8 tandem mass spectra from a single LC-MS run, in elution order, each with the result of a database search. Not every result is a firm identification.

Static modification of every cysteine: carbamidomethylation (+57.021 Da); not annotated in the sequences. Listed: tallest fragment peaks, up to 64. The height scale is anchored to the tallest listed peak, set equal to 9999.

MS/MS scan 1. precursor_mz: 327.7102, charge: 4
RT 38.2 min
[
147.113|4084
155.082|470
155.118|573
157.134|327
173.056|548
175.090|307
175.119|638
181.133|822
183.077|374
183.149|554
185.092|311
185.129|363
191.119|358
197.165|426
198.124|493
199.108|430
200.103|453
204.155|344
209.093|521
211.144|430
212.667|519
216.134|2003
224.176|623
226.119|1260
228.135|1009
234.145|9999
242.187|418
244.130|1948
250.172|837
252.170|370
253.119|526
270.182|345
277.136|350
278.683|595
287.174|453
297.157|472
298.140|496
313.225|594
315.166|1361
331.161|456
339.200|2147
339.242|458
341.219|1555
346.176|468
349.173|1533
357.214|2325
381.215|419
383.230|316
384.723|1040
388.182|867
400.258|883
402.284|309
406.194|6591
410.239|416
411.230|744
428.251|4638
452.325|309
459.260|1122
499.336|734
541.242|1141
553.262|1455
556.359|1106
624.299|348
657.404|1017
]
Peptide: KIPIAQTGPVRK
Confidence in the match: secure, 99%
Could also be: -
Matched intensity: 17% | Species: Bombyx mori
Matched peaks: 147.113 -> y1; 224.176 -> b2-H2O; 242.187 -> b2; 250.172 -> y4^2; 278.683 -> y5^2; 339.242 -> b3; 384.723 -> y7-NH3^2; 402.284 -> y3; 452.325 -> b4; 499.336 -> y4; 556.359 -> y5; 657.404 -> y6

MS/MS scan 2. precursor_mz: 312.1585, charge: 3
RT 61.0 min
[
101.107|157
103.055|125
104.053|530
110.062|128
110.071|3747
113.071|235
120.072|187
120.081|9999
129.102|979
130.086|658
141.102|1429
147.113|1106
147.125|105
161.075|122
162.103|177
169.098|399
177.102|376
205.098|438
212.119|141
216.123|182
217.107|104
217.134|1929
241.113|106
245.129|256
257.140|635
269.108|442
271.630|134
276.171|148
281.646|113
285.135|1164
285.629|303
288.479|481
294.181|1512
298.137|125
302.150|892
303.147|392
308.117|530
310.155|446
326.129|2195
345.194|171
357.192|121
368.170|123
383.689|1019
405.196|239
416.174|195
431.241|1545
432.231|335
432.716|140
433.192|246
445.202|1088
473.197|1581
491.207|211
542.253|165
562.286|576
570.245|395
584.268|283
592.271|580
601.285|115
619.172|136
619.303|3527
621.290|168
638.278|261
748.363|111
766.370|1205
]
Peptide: APFGMHFK
Confidence in the match: secure, 99%
Could also be: -
Matched intensity: 84%
Matched peaks: 101.107 -> immonium K; 104.053 -> immonium M; 110.071 -> immonium H; 120.081 -> immonium F; 129.102 -> y1-H2O; 130.086 -> y1-NH3; 141.102 -> a2; 147.113 -> y1; 169.098 -> b2; 177.102 -> internal FG-CO; 205.098 -> internal FG; 216.123 -> y3^2; 217.134 -> internal PF-CO; 241.113 -> internal MH-CO; 245.129 -> internal PF; 257.140 -> internal HF-CO; 269.108 -> internal MH; 276.171 -> y2-H2O; 281.646 -> y4^2; 285.135 -> internal HF; 288.479 -> y7^3; 294.181 -> y2; 302.150 -> internal PFG; 310.155 -> y5^2; 326.129 -> internal GMH; 383.689 -> y6^2; 416.174 -> internal MHF; 431.241 -> y3; 433.192 -> internal PFGM; 473.197 -> internal FGMH; 562.286 -> y4; 619.303 -> y5; 766.370 -> y6

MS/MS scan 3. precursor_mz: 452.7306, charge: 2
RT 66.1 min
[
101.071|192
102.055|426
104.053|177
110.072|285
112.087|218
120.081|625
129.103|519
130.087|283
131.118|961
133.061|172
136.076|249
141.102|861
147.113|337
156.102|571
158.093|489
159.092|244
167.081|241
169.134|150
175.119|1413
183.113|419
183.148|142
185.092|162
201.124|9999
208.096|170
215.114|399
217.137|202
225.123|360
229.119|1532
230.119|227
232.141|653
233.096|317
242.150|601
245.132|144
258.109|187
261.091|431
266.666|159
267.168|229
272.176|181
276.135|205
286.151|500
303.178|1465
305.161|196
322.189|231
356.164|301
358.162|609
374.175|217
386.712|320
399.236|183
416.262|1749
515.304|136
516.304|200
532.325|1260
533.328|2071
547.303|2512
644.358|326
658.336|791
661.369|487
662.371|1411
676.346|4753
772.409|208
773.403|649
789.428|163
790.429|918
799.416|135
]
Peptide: DIEMLAGR
Confidence in the match: secure, 99%
Could also be: -
Matched intensity: 65% | Species: Bombyx mori
Matched peaks: 102.055 -> immonium E; 104.053 -> immonium M; 112.087 -> immonium R-NH3; 158.093 -> y1-NH3; 175.119 -> y1; 201.124 -> a2; 215.114 -> y2-NH3; 217.137 -> internal ML-CO; 229.119 -> b2; 232.141 -> y2; 233.096 -> internal EM-CO; 242.150 -> internal LAG; 245.132 -> internal ML; 261.091 -> internal EM; 286.151 -> y3-NH3; 303.178 -> y3; 356.164 -> internal IEM-H2O; 358.162 -> b3; 374.175 -> internal IEM; 399.236 -> y4-NH3; 416.262 -> y4; 547.303 -> y5; 658.336 -> y6-H2O; 676.346 -> y6; 772.409 -> y7-NH3; 789.428 -> y7

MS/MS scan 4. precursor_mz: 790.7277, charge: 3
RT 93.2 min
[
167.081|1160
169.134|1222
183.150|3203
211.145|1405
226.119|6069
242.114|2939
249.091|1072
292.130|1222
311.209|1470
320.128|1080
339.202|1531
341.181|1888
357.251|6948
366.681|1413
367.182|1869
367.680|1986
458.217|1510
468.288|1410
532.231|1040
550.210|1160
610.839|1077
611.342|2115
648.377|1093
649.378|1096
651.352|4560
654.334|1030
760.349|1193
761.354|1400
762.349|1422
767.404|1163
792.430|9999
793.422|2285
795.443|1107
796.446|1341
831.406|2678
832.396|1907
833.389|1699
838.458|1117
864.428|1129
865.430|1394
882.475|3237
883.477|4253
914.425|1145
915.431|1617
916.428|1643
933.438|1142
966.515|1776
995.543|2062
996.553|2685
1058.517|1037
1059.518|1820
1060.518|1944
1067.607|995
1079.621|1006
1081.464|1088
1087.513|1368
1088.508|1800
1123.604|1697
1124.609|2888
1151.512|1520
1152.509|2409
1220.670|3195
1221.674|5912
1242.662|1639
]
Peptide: MRDM[Oxidation]PIATM[Oxidation]APGALSFYQPLK
Confidence in the match: uncertain, 55%
Could also be: M[Oxidation]RDMPIATM[Oxidation]APGALSFYQPLK (outside chance, 35%)
Matched peaks, assuming the first: 226.119 -> internal APG; 320.128 -> internal ATM[Oxidation]; 339.202 -> internal QPL; 357.251 -> y3; 468.288 -> y4-NH3; 550.210 -> b4; 610.839 -> y11^2; 648.377 -> y5; 760.349 -> b6; 795.443 -> y6; 882.475 -> y7; 914.425 -> b8-H2O; 1220.670 -> y11

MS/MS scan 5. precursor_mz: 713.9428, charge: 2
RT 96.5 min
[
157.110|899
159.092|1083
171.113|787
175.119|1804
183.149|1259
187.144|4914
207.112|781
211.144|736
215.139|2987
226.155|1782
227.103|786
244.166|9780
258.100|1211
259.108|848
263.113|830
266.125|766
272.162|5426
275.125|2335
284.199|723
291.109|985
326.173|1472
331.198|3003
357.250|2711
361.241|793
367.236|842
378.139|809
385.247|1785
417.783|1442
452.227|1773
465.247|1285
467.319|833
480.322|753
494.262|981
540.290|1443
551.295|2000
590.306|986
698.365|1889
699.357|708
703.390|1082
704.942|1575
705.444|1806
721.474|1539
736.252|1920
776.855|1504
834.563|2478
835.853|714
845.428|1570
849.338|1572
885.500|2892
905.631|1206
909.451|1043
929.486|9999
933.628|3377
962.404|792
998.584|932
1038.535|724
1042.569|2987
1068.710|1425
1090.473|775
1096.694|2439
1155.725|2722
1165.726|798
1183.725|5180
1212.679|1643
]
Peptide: RPLILQLVYSPK
Confidence in the match: secure, 99%
Could also be: -
Matched intensity: 35%
Matched peaks: 226.155 -> y2-H2O; 244.166 -> y2; 331.198 -> y3; 361.241 -> b6^2; 417.783 -> b7^2; 467.319 -> b8^2; 494.262 -> y4; 704.942 -> precursor-H2O^2; 705.444 -> precursor-H2O^2 isotope; 721.474 -> b6; 834.563 -> b7; 905.631 -> a8; 933.628 -> b8; 1096.694 -> b9; 1155.725 -> y10-H2O; 1165.726 -> b10-H2O; 1183.725 -> b10

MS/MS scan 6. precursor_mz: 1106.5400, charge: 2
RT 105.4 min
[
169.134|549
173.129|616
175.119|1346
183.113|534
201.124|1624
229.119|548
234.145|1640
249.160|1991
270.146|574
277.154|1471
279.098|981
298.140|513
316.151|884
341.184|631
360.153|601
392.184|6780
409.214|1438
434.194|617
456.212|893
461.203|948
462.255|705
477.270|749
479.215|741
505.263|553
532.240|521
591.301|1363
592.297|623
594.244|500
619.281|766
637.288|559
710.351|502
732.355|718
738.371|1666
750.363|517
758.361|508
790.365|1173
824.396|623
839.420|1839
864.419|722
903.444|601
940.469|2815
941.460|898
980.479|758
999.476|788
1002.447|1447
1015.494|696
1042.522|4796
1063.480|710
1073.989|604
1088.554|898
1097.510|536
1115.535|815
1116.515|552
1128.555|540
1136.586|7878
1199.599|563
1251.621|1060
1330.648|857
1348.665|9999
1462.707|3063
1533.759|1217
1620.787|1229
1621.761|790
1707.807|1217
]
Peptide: LYDLSSANPDPVTTFEDISK
Confidence in the match: secure, 99%
Could also be: -
Matched intensity: 69%
Matched peaks: 173.129 -> internal LS-CO; 183.113 -> internal LS-H2O; 201.124 -> internal LS; 229.119 -> internal DL; 234.145 -> y2; 249.160 -> a2; 277.154 -> b2; 279.098 -> internal YD; 298.140 -> internal DLS-H2O; 316.151 -> internal DLS; 360.153 -> internal SSAN; 392.184 -> b3; 462.255 -> y4; 477.270 -> a4; 479.215 -> internal YDLS; 505.263 -> b4; 591.301 -> y5; 592.297 -> b5; 732.355 -> b7-H2O; 738.371 -> y6; 750.363 -> b7; 758.361 -> y14-H2O^2; 839.420 -> y7; 864.419 -> b8; 940.469 -> y8; 1097.510 -> precursor-H2O^2; 1136.586 -> y10; 1251.621 -> y11; 1330.648 -> y12-H2O; 1348.665 -> y12; 1462.707 -> y13; 1533.759 -> y14; 1620.787 -> y15; 1621.761 -> b15; 1707.807 -> y16

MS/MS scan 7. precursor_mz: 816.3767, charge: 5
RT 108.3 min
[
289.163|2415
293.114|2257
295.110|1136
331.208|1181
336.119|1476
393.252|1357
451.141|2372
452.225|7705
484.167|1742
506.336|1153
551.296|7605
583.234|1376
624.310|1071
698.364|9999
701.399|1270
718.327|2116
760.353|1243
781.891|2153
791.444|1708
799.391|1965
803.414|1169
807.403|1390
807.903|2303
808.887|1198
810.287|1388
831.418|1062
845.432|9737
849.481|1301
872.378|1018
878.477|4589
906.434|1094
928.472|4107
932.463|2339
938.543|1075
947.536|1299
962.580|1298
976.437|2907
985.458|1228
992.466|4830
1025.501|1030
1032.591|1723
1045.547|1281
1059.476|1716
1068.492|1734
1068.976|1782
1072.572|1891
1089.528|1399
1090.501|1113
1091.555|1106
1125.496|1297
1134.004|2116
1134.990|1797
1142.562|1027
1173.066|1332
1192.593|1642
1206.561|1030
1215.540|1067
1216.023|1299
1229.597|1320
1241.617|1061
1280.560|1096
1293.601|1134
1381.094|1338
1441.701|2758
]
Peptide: IIYGDSTADTFKHHWYLEPSMYESDVM[Oxidation]FFVYNR
Confidence in the match: probable, 90%
Could also be: -
Matched intensity: 41%
Matched peaks: 289.163 -> y2; 336.119 -> internal YGD; 452.225 -> y3; 551.296 -> y4; 698.364 -> y5; 845.432 -> y6; 928.472 -> y7-CH4SO; 992.466 -> y7; 1089.528 -> b18^2; 1142.562 -> y9-CH4SO; 1173.066 -> b20-NH3^2; 1206.561 -> y9; 1229.597 -> y10-CH4SO; 1293.601 -> y10

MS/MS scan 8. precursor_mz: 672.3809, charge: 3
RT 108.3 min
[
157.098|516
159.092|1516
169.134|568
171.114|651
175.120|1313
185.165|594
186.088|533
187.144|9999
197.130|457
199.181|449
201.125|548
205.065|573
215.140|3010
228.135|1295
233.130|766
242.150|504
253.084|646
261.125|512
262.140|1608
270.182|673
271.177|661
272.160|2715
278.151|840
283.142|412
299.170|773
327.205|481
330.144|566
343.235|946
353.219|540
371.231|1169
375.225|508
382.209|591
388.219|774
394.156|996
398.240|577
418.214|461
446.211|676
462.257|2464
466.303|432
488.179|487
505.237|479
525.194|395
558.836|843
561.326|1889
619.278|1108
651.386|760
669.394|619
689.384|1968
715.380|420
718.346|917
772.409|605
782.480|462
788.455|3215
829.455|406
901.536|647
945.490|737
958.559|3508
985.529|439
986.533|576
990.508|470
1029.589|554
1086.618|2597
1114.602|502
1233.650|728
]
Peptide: TIGVLGAGLM[Oxidation]GAGIVQVSIDK
Confidence in the match: secure, 99%
Could also be: -
Matched intensity: 72% | Species: Bombyx mori
Matched peaks: 157.098 -> internal GV; 171.114 -> internal IG; 186.088 -> internal GAG; 187.144 -> a2; 197.130 -> b2-H2O; 201.125 -> internal SI; 205.065 -> internal M[Oxidation]G; 215.140 -> b2; 228.135 -> internal VQ; 242.150 -> internal LGA; 261.125 -> internal LM[Oxidation]; 262.140 -> y2; 270.182 -> internal IGV; 272.160 -> b3; 299.170 -> internal LGAG; 327.205 -> internal VQV; 343.235 -> a4; 353.219 -> b4-H2O; 371.231 -> b4; 375.225 -> y3; 398.240 -> internal GIVQ; 462.257 -> y4; 466.303 -> b5-H2O; 561.326 -> y5; 651.386 -> b8-H2O; 669.394 -> b8; 689.384 -> y6; 782.480 -> b9; 788.455 -> y7; 901.536 -> y8; 958.559 -> y9; 986.533 -> b11; 1029.589 -> y10; 1086.618 -> y11; 1114.602 -> b13; 1233.650 -> y12

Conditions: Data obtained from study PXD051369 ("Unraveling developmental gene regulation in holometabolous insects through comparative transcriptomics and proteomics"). The sample was taken from Bombyx mori. Sample conditions: material: whole animal; time: egg, freshly laid (white); stage: egg. Protein digestion was performed with trypsin. MS2 spectra: HCD, acquired on Orbitrap Exploris 480.